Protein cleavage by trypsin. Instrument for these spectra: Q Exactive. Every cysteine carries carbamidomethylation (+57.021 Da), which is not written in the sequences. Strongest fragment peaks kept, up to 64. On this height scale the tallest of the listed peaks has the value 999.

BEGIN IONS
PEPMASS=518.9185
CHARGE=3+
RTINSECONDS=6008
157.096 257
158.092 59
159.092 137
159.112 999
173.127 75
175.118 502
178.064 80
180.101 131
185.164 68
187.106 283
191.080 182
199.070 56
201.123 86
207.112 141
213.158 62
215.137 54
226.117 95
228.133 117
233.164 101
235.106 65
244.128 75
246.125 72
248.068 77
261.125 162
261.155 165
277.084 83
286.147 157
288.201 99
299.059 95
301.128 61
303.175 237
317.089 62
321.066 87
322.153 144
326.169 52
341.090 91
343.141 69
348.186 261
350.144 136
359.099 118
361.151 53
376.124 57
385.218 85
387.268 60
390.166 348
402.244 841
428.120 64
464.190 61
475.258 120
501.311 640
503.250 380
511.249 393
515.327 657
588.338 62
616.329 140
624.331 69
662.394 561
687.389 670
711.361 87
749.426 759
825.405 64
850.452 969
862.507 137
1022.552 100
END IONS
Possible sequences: {"GVESCCLSFIVQR": "secure"}
Mods: only the fixed ones
Molecular formula: C65H107N19O21S2
Theoretical neutral mass: 1553.7330 Da
Backbone bonds with an ion: 8 of 12
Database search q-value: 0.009
Precursor neutral mass: 1553.734 Da
Order not fixed by the main ion series: G1-V2, E3-C6
Peak identities: 175.118 is y1; 303.175 is y2; 402.244 is y3; 515.327 is y4; 662.394 is y5; 749.426 is y6; 862.507 is y7; 157.096 is b2; 158.092 is y1-17; 286.147 is y2-17; 385.218 is y3-17; 343.141 is internal CLS-18; 361.151 is internal CLS